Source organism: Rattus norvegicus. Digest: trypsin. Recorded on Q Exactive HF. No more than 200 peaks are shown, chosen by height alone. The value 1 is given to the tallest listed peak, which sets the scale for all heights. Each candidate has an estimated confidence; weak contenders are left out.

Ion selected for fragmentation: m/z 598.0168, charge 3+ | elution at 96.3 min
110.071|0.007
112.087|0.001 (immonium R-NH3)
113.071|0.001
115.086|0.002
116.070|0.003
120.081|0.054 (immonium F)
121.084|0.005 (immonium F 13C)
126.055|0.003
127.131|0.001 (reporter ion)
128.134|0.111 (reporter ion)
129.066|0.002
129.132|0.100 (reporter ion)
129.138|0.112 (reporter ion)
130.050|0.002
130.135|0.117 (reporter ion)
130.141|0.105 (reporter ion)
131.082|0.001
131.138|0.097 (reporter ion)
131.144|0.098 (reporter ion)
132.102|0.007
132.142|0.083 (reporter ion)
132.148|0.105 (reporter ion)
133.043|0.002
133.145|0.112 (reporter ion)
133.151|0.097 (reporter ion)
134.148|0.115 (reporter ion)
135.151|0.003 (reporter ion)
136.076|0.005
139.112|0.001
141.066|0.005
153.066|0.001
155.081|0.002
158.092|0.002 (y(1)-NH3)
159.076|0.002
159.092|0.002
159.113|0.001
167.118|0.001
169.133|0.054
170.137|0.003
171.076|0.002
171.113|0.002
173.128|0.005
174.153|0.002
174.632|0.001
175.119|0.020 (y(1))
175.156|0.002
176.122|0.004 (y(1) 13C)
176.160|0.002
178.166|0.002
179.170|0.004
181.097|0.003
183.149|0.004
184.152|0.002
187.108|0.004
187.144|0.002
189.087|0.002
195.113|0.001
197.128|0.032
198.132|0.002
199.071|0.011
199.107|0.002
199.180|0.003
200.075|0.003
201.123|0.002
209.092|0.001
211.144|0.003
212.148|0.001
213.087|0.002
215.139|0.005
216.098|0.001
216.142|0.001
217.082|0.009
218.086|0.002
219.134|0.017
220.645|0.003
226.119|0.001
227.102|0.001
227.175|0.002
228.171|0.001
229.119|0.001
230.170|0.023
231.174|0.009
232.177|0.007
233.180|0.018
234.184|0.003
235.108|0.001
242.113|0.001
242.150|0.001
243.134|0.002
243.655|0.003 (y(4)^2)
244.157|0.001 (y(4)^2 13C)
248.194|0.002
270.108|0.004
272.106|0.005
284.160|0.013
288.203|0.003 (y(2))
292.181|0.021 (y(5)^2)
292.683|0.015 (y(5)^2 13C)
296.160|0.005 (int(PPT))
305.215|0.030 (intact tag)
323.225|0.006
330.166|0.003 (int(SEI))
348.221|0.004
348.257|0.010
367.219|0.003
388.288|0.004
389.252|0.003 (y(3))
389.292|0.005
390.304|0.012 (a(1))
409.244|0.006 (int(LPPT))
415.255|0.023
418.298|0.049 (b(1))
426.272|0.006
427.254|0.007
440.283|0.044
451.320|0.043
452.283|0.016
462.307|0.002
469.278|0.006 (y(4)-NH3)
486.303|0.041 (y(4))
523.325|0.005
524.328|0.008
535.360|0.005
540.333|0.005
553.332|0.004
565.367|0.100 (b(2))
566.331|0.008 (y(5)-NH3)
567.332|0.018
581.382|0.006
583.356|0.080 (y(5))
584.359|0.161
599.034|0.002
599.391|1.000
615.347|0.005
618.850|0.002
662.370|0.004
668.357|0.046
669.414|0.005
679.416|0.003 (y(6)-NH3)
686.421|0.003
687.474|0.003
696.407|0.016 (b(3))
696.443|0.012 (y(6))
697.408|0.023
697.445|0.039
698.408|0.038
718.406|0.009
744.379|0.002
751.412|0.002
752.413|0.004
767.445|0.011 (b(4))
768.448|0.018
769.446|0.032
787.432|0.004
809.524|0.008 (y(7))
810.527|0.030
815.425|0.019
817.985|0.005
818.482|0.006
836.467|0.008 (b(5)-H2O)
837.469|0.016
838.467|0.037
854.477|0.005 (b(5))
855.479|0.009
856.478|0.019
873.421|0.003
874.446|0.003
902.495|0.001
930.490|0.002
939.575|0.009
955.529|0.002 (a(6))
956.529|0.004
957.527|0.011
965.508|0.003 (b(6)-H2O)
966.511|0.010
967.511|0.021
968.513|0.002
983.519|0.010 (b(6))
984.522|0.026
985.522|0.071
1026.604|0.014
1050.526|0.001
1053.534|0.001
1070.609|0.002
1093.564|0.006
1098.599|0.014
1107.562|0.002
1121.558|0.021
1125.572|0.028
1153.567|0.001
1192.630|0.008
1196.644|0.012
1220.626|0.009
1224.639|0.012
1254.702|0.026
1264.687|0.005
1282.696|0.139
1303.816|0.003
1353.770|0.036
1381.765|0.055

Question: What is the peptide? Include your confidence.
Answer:
* (+304.21)-IFMASEILPPTLR (0.99)